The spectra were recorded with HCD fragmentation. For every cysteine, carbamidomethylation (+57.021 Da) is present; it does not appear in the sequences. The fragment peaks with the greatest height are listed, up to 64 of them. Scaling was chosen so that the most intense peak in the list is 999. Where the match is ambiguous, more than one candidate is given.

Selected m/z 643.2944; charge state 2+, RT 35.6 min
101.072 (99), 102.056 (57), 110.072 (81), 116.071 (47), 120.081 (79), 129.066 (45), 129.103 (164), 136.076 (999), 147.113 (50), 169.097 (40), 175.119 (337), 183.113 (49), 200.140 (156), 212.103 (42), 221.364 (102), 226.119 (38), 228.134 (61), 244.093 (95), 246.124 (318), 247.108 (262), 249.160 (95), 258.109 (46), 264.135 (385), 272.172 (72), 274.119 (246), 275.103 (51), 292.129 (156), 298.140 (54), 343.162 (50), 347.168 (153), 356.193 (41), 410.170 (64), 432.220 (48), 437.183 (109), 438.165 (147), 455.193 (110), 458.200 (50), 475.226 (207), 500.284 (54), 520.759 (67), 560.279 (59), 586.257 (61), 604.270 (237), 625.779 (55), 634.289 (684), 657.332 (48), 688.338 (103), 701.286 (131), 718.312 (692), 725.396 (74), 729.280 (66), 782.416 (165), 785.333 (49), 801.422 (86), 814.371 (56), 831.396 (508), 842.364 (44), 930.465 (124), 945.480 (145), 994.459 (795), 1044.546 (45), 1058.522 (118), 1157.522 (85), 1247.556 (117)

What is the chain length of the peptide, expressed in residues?
10 residues in total.

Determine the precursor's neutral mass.
1284.574 Da [(m/z − 1.00728) × 2].

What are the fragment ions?
mz,ion
175.119,y1
347.168,y3
475.226,y4
604.270,y5
718.312,y6
831.396,y7
994.459,y8
1157.522,y9
292.129,b2
455.193,b3
458.200,y4-NH3
586.257,y5-H2O
701.286,y6-NH3
814.371,y7-NH3
274.119,b2-H2O
275.103,b2-NH3
437.183,b3-H2O
438.165,b3-NH3
101.072,a1
264.135,a2
634.289,precursor-H2O 2+
200.140,int(LN-CO)
228.134,int(LN)
244.093,int(NE)
258.109,int(EQ)
102.056,imm(E)
136.076,imm(Y)

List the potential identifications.
QYYLNEQGDR
Probability correct: 99%

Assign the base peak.
The peak at m/z 136.076 is imm(Y): the immonium ion of tyrosine.

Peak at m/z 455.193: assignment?
mz=455.193; ion=b3; description=the first 3 residues (QYY), charge 1+